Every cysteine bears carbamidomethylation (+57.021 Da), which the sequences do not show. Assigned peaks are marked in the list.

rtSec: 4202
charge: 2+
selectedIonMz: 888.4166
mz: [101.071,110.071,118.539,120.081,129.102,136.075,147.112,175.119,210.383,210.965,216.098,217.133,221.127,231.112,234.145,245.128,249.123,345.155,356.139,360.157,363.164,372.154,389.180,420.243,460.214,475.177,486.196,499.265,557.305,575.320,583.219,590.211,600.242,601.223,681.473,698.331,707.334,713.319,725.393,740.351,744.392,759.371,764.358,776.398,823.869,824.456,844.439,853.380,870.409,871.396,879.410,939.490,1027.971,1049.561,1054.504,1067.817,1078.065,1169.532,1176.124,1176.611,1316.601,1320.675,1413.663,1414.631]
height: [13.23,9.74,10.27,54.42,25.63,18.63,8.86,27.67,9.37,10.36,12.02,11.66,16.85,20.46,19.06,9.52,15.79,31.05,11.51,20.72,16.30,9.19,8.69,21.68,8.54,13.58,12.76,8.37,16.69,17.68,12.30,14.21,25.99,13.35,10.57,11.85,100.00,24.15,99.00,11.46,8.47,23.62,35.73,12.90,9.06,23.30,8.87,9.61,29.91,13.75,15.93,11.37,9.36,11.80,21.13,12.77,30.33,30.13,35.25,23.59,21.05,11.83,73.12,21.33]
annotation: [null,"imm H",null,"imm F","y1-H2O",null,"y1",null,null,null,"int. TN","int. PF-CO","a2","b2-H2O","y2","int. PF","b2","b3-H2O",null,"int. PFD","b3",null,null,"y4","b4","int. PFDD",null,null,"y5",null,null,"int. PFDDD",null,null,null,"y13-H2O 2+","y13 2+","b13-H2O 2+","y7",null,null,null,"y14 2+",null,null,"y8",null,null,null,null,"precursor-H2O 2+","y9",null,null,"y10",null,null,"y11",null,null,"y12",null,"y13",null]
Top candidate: FTNPFDDDVPAHSVSK
Probability: 0.99
Alternatives: none found
Elemental formula: C79H114N20O27; Calculated monoisotopic mass: 1774.8162 Da; Precursor mass error: +1.4 ppm; Matched intensity: 62%; Cleavages seen: 12 of 15; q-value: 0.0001; Observed mass: 1774.819 Da

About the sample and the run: The sample was prepared from Marchantia polymorpha. Sample details: run type: fraction series; material: thallus with rhizoids; pooled conditions: Tak-1, Tak-2, Mpfer-1, Mpmri-1; extract: strong cation exchange fractionation; fraction: SCX fraction 8. Digestion was done with trypsin. Peptides were fragmented with HCD and the spectra were recorded on Q Exactive Plus.